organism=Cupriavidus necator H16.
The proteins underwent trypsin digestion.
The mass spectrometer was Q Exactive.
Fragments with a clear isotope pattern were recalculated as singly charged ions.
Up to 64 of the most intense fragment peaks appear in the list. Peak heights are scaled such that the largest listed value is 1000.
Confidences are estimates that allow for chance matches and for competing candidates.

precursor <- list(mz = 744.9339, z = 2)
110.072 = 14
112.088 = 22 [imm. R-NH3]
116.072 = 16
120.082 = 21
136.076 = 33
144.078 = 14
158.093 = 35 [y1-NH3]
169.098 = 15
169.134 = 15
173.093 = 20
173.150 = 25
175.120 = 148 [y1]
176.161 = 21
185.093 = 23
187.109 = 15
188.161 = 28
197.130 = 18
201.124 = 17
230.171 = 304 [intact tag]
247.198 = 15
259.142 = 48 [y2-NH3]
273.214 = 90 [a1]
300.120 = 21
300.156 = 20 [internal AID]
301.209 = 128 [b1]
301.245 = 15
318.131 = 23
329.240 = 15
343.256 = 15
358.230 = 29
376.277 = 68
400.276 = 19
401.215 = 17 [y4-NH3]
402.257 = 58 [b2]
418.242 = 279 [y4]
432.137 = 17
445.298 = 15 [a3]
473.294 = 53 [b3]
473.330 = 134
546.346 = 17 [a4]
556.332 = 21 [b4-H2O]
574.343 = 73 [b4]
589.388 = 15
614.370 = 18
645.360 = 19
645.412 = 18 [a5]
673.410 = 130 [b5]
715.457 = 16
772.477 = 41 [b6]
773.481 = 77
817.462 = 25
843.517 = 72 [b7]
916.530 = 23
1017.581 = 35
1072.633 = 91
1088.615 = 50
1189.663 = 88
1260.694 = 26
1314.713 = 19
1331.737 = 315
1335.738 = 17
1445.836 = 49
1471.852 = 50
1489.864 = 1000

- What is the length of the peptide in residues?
  Number of residues: 13.

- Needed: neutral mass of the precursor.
  By the relation M = (m/z − 1.00728) × 2, M is 1487.853 Da.

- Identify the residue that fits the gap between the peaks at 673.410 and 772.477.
  They sit 99.067 apart, and that matches valine (V) (residue mass 99.068).

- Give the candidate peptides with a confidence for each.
  [TMT6plex]-ATATVVAIDAATR, 0.99

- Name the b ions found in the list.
  b1, b2, b3, b4, b5, b6 and b7.